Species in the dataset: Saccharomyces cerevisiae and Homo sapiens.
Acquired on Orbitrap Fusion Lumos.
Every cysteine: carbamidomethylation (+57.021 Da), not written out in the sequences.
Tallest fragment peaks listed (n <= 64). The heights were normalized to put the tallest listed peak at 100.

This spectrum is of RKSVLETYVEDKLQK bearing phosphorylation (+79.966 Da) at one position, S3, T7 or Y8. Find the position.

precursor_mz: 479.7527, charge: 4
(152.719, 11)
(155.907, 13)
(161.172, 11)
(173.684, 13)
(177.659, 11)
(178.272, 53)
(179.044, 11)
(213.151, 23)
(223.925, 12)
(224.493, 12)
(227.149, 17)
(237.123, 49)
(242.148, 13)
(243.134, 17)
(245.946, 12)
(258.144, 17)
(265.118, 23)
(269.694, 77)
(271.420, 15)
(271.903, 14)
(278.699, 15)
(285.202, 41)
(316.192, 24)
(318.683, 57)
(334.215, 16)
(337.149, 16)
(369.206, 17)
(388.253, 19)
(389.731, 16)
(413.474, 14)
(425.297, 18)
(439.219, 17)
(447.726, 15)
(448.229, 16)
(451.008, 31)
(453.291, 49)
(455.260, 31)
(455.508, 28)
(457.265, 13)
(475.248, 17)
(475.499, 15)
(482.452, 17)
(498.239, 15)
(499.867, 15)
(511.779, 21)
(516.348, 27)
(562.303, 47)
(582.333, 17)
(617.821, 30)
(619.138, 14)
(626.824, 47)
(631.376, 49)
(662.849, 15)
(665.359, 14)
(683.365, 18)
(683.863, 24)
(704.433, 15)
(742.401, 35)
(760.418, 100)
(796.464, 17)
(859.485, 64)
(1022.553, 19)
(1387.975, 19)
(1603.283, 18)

There is a fit between y9^2 at 562.303, y10^2 at 626.824 and y11^2 at 683.365 and S3, and none between y9^2 at 562.303, y10^2 at 626.824 and y11^2 at 683.365 and T7. A fit to y8^2 at 511.779, y9^2 at 562.303 and y10^2 at 626.824 is obtained with S3 and not with Y8. The location is S3: RKS(+79.97)VLETYVEDKLQK.

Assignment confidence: 99%
Annotated peaks:
mz,ion
227.149,b4-H3PO4^2
237.123,int(TY-CO)
242.148,int(LQ)
243.134,int(LE)
258.144,y2-NH3
265.118,int(TY)
285.202,b2
316.192,y5^2
388.253,y3
447.726,b7^2
448.229,b7^2 M+1
453.291,b4-H3PO4
455.260,p-H3PO4^4
455.508,p-H3PO4^4 M+1
475.248,p-H2O^4
475.499,p-NH3^4
511.779,y8^2
516.348,y4
562.303,y9^2
617.821,y10-H2O^2
626.824,y10^2
631.376,y5
683.365,y11^2
683.863,y11^2 M+1
742.401,y6-H2O
760.418,y6
796.464,b7-H3PO4
859.485,y7
1022.553,y8